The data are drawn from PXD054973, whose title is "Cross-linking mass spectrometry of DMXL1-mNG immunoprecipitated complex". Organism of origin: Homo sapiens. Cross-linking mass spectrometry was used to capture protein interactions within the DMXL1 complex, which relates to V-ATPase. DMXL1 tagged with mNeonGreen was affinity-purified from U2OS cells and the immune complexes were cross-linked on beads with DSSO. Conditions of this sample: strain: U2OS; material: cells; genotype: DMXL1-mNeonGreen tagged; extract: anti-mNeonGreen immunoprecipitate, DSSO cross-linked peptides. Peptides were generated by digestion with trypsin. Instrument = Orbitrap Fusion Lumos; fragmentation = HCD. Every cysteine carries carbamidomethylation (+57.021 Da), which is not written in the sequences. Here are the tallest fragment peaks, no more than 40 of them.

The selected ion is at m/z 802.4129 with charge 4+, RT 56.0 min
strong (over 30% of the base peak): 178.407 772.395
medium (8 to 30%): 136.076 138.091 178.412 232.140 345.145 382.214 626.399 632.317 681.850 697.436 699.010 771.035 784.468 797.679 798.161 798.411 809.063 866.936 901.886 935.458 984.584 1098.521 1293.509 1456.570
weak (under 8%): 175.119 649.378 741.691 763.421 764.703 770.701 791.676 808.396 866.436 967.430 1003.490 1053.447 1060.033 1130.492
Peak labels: y1 +R at 175.119, y6 at 626.399, y7 +A at 697.436, y8 +S at 784.468, y10 +SL at 984.584, y17(2+) at 866.436, b5 at 649.378, b7 +GG at 763.421, b7(2+) at 382.214, b12(2+) at 681.850, b20(3+) at 741.691, b21(3+) +S at 770.701, b22(3+) +L at 808.396, parent-NH3(4+) at 798.161, immonium Y at 136.076, b21(3+) isotope at 771.035, parent-NH3(4+) isotope at 798.411, y17(2+) isotope at 866.936
Ranked matches: {"RLEIHGGPPQNYIASHTAEESLSAGPAILR with a sodium ion in place of a proton (+21.982 Da); the site is not settled": "40%"}